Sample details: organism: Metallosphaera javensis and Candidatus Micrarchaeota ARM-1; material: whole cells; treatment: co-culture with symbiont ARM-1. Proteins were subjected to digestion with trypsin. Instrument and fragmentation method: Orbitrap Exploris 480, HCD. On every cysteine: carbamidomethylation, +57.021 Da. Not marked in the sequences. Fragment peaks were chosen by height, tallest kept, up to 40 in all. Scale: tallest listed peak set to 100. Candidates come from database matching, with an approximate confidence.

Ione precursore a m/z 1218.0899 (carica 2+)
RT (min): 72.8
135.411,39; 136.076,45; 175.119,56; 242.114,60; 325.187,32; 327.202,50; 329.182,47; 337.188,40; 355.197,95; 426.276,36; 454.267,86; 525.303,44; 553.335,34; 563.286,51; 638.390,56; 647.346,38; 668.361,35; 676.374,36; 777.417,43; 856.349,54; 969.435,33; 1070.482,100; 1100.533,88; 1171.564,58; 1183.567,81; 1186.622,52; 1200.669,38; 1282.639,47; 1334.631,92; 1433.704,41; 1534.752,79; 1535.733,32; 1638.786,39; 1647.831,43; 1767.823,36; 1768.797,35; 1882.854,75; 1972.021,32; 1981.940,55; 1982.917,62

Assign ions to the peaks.
y1: 175.119
y6: 856.349
y7: 969.435
y8: 1070.482
y9: 1183.567
y10: 1282.639
y13: 1638.786
y14: 1767.823
y15: 1882.854
b3: 242.114
b4: 355.197
b5: 454.267
b6: 553.335
b7: 668.361
b4-H2O: 337.188
a4: 327.202
Y immonium: 136.076

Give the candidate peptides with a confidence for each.
PGSLVVDENNQVITIEEYMER
Reliability: 99%

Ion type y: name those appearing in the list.
y1, y6, y7, y8, y9, y10, y13, y14 and y15.

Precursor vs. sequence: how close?
Computed m/z 1218.0916, giving -1.4 ppm error.